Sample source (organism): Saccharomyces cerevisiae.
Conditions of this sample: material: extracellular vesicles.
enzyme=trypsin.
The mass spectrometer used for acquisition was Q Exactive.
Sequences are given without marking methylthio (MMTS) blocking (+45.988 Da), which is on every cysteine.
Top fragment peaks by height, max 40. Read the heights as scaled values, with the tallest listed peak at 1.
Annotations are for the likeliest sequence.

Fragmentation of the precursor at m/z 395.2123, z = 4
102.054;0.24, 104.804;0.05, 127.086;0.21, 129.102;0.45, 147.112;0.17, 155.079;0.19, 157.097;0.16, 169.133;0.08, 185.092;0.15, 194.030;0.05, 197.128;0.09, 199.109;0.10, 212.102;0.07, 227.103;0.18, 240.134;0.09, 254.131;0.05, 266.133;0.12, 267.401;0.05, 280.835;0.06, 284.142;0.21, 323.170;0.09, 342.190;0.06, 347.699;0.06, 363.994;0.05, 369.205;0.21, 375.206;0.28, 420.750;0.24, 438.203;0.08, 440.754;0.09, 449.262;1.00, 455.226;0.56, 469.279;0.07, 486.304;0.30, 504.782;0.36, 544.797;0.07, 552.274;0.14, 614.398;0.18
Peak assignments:
- y8²⁺, 449.262
- b5, 455.226
- y1-H2O, 129.102
- y9-H2O²⁺, 504.782
- y4, 486.304
- y10³⁺, 375.206
- y7²⁺, 420.750
- immonium E, 102.054
- y5, 614.398
- PE internal, 227.103
- y1, 147.112
- a2, 157.097
- b2, 185.092
- b6, 552.274
- PE-CO internal, 199.109
- y8-NH3²⁺, 440.754
- PV internal, 197.128
- b4-H2O, 323.170
- b5-NH3, 438.203
- PV-CO internal, 169.133
- y4-NH3, 469.279
- NP internal, 212.102
- y7³⁺, 280.835
Sequences that fit:
#1 SPVGNPEGPEKPNKK (almost certain, 99%)
PTMs: none | Elemental formula: C68H112N20O23 | Calculated mass: 1576.8209 Da | Mass error: -0.5 ppm | Share of listed intensity explained: 78% | Source protein: Fructose-bisphosphate aldolase (FBA1, P14540) | Protein positions: 313-327 | Species: Saccharomyces cerevisiae | Order not shown by the fragments: S1-P2, V3-N5, P9-E10, P12-K14